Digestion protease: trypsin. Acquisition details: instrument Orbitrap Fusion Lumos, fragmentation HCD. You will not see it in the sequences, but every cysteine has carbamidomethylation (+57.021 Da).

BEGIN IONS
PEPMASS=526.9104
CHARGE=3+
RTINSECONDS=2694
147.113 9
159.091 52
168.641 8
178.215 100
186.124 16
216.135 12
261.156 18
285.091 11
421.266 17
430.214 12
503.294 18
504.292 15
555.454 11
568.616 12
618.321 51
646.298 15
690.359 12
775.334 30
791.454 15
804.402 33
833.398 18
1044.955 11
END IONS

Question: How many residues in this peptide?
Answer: Length: 11 residues.

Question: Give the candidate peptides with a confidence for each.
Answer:
  SKWDEEWDK(gg)NK 99%

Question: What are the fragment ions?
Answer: y1 147.113, imm W 159.091, b2 216.135, y2 261.156, y3 503.294, y4 618.321, b6 775.334, y5 804.402